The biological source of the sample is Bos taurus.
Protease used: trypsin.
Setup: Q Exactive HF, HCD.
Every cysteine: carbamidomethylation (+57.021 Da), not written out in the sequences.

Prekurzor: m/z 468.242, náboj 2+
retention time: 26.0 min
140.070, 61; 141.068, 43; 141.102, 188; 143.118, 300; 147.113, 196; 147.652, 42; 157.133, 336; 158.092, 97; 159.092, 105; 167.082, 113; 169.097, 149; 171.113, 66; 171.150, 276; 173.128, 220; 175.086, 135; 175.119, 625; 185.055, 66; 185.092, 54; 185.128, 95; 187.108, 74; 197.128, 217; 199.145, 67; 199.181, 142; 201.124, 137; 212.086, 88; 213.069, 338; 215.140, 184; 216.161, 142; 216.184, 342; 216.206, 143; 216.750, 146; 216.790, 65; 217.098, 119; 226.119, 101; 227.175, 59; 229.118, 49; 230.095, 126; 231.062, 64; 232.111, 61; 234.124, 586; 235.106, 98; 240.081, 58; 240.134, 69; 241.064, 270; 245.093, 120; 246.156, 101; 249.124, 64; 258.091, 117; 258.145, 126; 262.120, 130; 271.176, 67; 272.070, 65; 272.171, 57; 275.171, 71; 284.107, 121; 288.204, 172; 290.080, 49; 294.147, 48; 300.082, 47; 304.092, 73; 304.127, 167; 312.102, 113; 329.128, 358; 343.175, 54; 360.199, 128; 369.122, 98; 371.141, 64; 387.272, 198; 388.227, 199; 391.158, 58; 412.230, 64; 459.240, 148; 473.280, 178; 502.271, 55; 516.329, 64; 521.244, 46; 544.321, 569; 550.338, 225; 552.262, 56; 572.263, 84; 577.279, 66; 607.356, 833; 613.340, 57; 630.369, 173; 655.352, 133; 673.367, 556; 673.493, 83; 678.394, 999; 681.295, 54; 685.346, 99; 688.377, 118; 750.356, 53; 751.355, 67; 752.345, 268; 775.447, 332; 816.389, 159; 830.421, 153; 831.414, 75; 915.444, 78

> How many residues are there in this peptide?
8 amino acid residues.

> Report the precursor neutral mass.
Taking the proton mass 1.00728 off the m/z and then multiplying by 2 gives 934.469 Da.

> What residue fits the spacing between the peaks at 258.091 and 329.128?
The two peaks differ by 71.037; this matches alanine (A), residue mass 71.037.

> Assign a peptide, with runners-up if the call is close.
1. CPAGYVLR 0.99

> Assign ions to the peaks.
175.119	y1+
288.204	y2+
387.272	y3+
550.338	y4+
607.356	y5+
678.394	y6+
775.447	y7+
388.227	y7++
258.091	b2+
329.128	b3+
158.092	y1-NH3+
271.176	y2-NH3+
240.081	b2-H2O+
230.095	a2+
459.240	p-H2O++
226.119	internal PAG
Another precursor seems to contribute: VVECVMLCHGAK [z=3] - y1+ 147.113, b2+ 199.145, y3+ 275.171, y4+ 412.230, y5+ 572.263, y6+ 685.346, y7+ 816.389, b7+ 831.414